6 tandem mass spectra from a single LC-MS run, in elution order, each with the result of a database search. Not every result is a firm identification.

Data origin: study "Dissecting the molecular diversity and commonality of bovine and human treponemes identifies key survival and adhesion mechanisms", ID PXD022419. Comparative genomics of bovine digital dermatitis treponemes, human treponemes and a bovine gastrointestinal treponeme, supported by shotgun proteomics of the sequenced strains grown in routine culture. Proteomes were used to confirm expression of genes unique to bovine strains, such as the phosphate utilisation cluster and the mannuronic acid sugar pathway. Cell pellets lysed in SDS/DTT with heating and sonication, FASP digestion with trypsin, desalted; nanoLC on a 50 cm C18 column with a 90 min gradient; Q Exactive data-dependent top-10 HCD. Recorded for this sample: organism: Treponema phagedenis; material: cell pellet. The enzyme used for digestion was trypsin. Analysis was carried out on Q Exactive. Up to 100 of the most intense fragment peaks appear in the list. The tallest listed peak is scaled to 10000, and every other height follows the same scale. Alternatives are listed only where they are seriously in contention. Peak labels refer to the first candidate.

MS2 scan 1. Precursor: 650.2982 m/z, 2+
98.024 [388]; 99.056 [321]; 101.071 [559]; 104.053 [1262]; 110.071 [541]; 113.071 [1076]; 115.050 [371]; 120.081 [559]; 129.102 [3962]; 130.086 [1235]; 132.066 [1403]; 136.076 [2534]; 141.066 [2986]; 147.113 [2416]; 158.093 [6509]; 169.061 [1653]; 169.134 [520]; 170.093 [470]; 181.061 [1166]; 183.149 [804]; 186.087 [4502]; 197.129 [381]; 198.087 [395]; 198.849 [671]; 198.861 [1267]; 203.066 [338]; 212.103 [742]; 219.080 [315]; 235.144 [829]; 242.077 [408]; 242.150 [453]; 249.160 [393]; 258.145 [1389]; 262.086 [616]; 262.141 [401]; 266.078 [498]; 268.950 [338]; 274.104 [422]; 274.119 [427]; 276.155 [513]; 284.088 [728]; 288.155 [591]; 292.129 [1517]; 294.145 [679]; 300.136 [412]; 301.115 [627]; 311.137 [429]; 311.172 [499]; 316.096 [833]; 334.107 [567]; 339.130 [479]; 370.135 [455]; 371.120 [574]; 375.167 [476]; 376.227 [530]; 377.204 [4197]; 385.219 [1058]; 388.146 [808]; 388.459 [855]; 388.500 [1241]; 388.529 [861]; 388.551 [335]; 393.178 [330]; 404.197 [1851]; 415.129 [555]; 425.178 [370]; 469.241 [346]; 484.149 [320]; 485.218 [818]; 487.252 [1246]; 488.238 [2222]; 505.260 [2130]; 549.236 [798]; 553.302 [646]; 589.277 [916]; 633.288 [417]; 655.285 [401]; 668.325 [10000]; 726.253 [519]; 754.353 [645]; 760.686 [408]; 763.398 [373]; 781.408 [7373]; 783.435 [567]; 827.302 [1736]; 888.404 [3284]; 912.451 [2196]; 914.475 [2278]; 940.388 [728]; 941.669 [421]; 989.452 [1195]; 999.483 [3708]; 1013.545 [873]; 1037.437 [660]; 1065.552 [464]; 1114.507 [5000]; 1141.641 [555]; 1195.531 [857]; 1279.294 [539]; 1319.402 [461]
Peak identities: 147.113 y1, 276.155 y2, 377.204 y3, 505.260 y4, 668.325 y5, 781.408 y6, 912.451 y7, 999.483 y8, 1114.507 y9, 186.087 b2, 301.115 b3, 388.146 b4, 129.102 y1-H2O, 130.086 y1-NH3, 258.145 y2-H2O, 487.252 y4-H2O, 488.238 y4-NH3, 763.398 y6-H2O, 169.061 b2-NH3, 284.088 b3-NH3, 370.135 b4-H2O, 371.120 b4-NH3, 158.093 a2, 203.066 int(DS), 219.080 int(SM), 274.104 int(ADS), 292.129 int(YQ), 316.096 int(DSM-H2O), 334.107 int(DSM), 375.167 int(YQT-H2O), 393.178 int(YQT), 101.071 immonium Q, 104.053 immonium M, 136.076 immonium Y
Leading candidate: NADSMIYQTEK
P(correct): 0.99
PTMs: none; Elemental formula: C54H86N14O21S; Calculated mass: 1298.5813 Da; Bond coverage: 9 of 10

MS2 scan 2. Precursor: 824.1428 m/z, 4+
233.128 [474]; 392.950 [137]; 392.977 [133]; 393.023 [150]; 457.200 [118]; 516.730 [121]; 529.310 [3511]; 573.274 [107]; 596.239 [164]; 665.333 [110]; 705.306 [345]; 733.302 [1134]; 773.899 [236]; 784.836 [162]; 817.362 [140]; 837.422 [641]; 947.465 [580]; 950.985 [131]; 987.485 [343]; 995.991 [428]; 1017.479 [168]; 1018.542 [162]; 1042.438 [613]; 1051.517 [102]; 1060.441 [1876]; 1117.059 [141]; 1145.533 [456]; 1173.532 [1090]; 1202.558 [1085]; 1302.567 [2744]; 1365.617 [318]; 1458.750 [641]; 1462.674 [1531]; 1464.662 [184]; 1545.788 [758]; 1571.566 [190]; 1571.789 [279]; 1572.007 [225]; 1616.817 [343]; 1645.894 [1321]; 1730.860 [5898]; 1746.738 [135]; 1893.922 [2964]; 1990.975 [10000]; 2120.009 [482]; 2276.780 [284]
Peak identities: 529.310 y5, 1458.750 y14, 1545.788 y15, 1616.817 y16, 837.422 y17^2, 1730.860 y18, 1893.922 y19, 947.465 y19^2, 1990.975 y20, 995.991 y20^2, 2120.009 y21, 1117.059 y22^2, 596.239 b5, 733.302 b6, 1060.441 b9, 1173.532 b10, 1302.567 b11, 987.485 y20-NH3^2, 1051.517 y21-H2O^2, 457.200 b8-H2O^2, 1042.438 b9-H2O, 705.306 a6, 1145.533 a10
Leading candidate: NETHNHPTEIEPYGGASTC[Carbamidomethyl]IGGGIRDPLSGR selected as M+1
P(correct): 0.90
PTMs: carbamidomethylation on C19; Elemental formula: C137H214N44O49S; Calculated mass: 3291.5327 Da; Bond coverage: 12 of 30

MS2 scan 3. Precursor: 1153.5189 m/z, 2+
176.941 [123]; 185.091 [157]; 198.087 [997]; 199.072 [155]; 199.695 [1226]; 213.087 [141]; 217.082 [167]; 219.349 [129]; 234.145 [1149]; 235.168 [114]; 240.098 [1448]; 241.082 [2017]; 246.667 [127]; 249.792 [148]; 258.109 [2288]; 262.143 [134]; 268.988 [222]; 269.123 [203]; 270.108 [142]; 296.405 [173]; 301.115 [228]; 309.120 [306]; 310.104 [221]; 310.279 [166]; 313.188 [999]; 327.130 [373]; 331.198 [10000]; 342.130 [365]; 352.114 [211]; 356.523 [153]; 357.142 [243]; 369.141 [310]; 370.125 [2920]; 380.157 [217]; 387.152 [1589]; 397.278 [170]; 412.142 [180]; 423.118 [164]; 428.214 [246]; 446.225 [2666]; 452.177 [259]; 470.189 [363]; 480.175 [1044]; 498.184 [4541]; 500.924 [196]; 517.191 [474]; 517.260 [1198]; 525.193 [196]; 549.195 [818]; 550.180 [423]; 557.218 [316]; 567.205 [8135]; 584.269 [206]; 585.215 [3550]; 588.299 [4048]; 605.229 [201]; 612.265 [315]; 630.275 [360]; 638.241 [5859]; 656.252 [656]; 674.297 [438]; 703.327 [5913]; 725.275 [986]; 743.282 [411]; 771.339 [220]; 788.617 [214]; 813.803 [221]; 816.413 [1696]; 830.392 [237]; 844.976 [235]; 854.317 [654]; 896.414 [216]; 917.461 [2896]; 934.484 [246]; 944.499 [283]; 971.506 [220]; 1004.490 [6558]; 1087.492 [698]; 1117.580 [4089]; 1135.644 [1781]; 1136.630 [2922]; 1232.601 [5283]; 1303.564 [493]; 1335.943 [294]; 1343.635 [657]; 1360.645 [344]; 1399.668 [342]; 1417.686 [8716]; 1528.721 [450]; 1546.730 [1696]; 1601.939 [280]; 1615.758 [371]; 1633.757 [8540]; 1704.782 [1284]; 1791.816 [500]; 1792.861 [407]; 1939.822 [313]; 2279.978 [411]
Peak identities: 234.145 y2, 331.198 y3, 446.225 y4, 517.260 y5, 588.299 y6, 703.327 y7, 816.413 y8, 917.461 y9, 1004.490 y10, 1117.580 y11, 1232.601 y12, 1360.645 y13, 1417.686 y14, 1546.730 y15, 1633.757 y16, 1704.782 y17, 1791.816 y18, 896.414 y18^2, 258.109 b2, 387.152 b3, 313.188 y3-H2O, 428.214 y4-H2O, 1343.635 y13-NH3, 1399.668 y14-H2O, 1528.721 y15-H2O, 1615.758 y16-H2O, 240.098 b2-H2O, 241.082 b2-NH3, 369.141 b3-H2O, 370.125 b3-NH3, 498.184 b4-NH3, 585.215 b5-NH3, 656.252 b6-NH3, 743.282 b7-NH3, 185.091 int(PS), 199.072 int(SE-H2O), 213.087 int(DP), 217.082 int(SE), 301.115 int(GQD)
Leading candidate: QEEQSASEGQDLSTIDAADPSK
P(correct): 0.99
PTMs: none; Elemental formula: C92H148N26O43; Calculated mass: 2305.0194 Da; Bond coverage: 19 of 21

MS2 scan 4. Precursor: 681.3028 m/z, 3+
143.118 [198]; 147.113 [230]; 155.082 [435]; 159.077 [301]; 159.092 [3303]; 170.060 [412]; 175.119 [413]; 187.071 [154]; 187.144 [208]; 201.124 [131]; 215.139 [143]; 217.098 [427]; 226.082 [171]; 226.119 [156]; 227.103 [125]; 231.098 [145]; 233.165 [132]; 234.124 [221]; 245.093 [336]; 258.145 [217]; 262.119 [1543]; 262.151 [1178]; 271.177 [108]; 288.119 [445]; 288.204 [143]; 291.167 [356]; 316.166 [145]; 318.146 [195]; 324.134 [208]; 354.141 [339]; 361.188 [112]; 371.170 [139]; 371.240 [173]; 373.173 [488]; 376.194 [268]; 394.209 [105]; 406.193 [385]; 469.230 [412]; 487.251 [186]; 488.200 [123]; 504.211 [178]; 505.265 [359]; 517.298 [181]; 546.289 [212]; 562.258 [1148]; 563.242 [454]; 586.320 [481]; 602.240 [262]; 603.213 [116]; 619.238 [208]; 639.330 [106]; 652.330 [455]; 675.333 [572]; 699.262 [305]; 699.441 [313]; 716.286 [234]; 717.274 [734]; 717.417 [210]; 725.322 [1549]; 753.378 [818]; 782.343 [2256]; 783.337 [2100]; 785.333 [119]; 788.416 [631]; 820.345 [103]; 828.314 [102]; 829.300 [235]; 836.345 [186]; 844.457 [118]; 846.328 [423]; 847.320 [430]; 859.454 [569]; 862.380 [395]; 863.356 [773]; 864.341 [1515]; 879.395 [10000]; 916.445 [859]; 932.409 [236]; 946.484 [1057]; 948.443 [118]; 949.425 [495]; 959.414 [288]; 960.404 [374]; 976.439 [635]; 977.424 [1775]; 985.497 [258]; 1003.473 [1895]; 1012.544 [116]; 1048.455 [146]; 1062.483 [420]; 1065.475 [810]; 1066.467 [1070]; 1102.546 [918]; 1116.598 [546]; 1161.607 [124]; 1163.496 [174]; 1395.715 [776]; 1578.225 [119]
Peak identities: 175.119 y1, 262.151 y2, 376.194 y3, 562.258 y5, 725.322 y6, 782.343 y7, 879.395 y8, 1065.475 y9, 373.173 b3, 602.240 b5, 717.274 b6, 864.341 b7, 977.424 b8, 1163.496 b9, 1048.455 y9-NH3, 226.119 b2-H2O, 227.103 b2-NH3, 699.262 b6-H2O, 846.328 b7-H2O, 959.414 b8-H2O, 836.345 a7, 949.425 a8, 155.082 int(PG), 159.077 int(GE-CO), 187.071 int(GE), 318.146 int(PGY), 504.211 int(PGYGE), 159.092 immonium W
Leading candidate: KDENDN[Deamidated]FIWPGYGENSR
P(correct): 0.65
Also possible: KDEN[Deamidated]DNFIWPGYGENSR, 0.30

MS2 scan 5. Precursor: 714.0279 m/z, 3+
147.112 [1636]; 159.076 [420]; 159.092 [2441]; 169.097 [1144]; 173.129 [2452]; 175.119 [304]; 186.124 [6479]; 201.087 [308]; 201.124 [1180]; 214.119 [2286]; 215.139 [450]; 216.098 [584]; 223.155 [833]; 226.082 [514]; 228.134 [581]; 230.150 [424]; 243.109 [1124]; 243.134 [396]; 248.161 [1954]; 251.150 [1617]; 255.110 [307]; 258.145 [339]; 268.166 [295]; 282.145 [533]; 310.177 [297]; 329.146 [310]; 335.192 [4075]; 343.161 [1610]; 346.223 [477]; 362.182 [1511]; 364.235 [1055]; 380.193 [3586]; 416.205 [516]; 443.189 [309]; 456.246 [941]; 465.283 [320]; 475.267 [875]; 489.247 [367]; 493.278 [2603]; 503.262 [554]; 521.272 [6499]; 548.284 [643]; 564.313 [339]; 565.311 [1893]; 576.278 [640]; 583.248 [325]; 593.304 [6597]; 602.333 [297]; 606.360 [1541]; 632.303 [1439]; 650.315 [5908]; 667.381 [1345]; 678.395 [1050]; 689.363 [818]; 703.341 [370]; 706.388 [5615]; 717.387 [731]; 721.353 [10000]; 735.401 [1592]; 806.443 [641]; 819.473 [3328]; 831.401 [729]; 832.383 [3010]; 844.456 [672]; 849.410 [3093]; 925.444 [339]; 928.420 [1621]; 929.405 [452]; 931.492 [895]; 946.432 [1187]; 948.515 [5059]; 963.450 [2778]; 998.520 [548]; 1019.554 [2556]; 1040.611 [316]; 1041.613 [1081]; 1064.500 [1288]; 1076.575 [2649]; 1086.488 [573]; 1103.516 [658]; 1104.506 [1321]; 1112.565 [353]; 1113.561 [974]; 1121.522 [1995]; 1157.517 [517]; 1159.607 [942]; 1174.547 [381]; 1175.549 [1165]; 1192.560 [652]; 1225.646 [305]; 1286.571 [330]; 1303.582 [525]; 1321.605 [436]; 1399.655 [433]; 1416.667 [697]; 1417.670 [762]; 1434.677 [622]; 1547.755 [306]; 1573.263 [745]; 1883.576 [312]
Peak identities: 147.112 y1, 248.161 y2, 335.192 y3, 521.272 y4, 650.315 y5, 721.353 y6, 849.410 y7, 963.450 y8, 1064.500 y9, 1121.522 y10, 1192.560 y11, 1321.605 y12, 1434.677 y13, 214.119 b2, 343.161 b3, 456.246 b4, 593.304 b5, 706.388 b6, 819.473 b7, 948.515 b8, 1019.554 b9, 1076.575 b10, 230.150 y2-H2O, 503.262 y4-H2O, 632.303 y5-H2O, 703.341 y6-H2O, 831.401 y7-H2O, 832.383 y7-NH3, 416.205 y7-H2O^2, 946.432 y8-NH3, 1103.516 y10-H2O, 1174.547 y11-H2O, 1303.582 y12-H2O, 1416.667 y13-H2O, 1417.670 y13-NH3, 1159.607 b11-H2O, 186.124 a2, 565.311 a5, 678.395 a6, 159.076 int(GT), 201.087 int(EA), 215.139 int(EL-CO), 216.098 int(TN), 223.155 int(LH-CO), 243.109 int(NQ), 243.134 int(EL), 251.150 int(LH), 329.146 int(QAE), 362.182 int(ELH-H2O), 364.235 int(LHI), 380.193 int(ELH), 443.189 int(NQAE), 493.278 int(ELHI)
Leading candidate: [Carbamyl]-AVELHILEAGTNQAEWSTK
P(correct): 0.85
PTMs: carbamylation on the N-terminus; Elemental formula: C93H146N26O32; Calculated mass: 2139.0596 Da; Bond coverage: 17 of 18

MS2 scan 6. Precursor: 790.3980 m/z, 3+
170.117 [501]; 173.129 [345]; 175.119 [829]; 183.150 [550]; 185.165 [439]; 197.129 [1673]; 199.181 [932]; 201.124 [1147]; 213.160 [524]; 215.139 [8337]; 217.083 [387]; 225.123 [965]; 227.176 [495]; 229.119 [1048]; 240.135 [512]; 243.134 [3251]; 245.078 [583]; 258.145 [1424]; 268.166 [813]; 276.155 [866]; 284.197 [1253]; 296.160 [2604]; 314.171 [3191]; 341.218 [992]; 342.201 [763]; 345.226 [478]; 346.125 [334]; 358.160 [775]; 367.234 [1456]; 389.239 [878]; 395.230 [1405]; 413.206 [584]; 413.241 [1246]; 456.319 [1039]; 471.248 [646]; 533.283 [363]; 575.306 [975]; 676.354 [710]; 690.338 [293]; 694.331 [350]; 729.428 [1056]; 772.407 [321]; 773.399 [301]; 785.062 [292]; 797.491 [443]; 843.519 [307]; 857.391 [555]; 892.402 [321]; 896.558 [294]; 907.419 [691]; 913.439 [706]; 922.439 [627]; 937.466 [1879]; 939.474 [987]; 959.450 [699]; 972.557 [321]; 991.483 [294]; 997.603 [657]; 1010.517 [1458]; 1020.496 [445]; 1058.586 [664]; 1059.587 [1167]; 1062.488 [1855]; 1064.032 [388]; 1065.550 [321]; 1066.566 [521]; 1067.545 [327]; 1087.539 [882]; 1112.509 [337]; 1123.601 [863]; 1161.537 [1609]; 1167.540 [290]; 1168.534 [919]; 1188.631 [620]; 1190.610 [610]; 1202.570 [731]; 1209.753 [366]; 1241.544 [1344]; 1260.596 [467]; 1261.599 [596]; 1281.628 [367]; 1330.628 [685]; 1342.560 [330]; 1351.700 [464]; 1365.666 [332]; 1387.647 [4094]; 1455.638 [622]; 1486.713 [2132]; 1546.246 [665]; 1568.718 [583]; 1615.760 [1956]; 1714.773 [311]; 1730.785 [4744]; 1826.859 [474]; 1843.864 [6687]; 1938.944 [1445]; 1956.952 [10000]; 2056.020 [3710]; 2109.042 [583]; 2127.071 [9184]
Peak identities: 276.155 y2, 389.239 y3, 575.306 y5, 676.354 y6, 937.466 y8, 1065.550 y9, 533.283 y9^2, 1202.570 y10, 1330.628 y12, 1387.647 y13, 694.331 y13^2, 1486.713 y14, 1615.760 y15, 1730.785 y16, 1843.864 y17, 922.439 y17^2, 1956.952 y18, 2056.020 y19, 2127.071 y20, 1064.032 y20^2, 243.134 b2, 314.171 b3, 413.241 b4, 258.145 y2-H2O, 857.391 y16-NH3^2, 1826.859 y17-NH3, 913.439 y17-H2O^2, 1938.944 y18-H2O, 2109.042 y20-H2O, 225.123 b2-H2O, 296.160 b3-H2O, 395.230 b4-H2O, 215.139 a2, 185.165 int(VL-CO), 199.181 int(LL-CO), 201.124 int(LD-CO), 213.160 int(VL), 217.083 int(DE-CO), 227.176 int(LL), 229.119 int(LD), 245.078 int(DE), 284.197 int(IAV), 342.201 int(LLD), 358.160 int(LDE), 471.248 int(LLDE)
Leading candidate: EIAVLLDEVGGADKFNTGEIEK with a sodium ion in place of a proton (+21.982 Da) (unlocalised)
P(correct): 0.90